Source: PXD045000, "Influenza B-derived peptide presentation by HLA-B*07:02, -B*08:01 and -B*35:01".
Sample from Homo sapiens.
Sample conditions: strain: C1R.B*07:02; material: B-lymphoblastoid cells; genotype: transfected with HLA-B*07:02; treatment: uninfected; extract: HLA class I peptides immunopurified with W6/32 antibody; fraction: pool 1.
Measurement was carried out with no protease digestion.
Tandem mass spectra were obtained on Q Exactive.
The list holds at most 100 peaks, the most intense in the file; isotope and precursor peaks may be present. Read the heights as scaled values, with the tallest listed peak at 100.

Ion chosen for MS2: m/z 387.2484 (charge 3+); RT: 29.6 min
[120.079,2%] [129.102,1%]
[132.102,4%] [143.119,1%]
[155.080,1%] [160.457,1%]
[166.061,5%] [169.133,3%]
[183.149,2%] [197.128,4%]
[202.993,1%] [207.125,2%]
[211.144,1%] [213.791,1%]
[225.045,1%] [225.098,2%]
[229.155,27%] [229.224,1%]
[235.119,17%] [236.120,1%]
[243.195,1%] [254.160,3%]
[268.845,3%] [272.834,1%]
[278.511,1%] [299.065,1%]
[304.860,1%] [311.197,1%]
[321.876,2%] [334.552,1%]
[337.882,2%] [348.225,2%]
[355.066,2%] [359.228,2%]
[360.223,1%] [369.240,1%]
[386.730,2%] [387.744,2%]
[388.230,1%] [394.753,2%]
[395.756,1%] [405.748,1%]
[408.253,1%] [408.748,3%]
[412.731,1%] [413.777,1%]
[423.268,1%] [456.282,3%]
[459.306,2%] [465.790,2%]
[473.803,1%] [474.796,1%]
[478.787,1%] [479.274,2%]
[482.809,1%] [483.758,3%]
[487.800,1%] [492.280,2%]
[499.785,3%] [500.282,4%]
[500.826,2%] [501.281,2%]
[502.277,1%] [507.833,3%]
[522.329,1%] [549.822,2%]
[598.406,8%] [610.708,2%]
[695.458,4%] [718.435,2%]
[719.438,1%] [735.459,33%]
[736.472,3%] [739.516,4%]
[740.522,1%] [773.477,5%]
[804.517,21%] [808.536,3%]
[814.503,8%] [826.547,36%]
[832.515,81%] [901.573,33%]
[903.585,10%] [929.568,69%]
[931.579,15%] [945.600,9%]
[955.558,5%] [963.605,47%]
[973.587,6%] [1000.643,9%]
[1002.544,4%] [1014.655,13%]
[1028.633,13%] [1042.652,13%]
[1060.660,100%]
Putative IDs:
1. VPHSKRLLPL (prob. 0.99)
Mods: none
Precursor mass error: -0.3 ppm
Share of listed intensity explained: 46%
Bond coverage: 6 of 9
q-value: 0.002
Organism: Homo sapiens
Observed mass: 1158.723 Da
Residues whose order the peaks leave open: K5-L8
Marked peaks: 132.102 y1, 169.133 a2, 197.128 b2, 207.125 internal-PH-28, 211.144 y2-18, 225.098 internal-HS, 229.155 y2, 235.119 internal-PH, 236.120 internal-PH isotope, 321.876 y8^3, 413.777 y7^2, 739.516 y6, 740.522 y6 isotope, 808.536 y7-18, 826.547 y7, 903.585 a8, 931.579 b8, 945.600 y8-18, 963.605 y8, 1000.643 a9, 1028.633 b9, 1042.652 y9-18, 1060.660 y9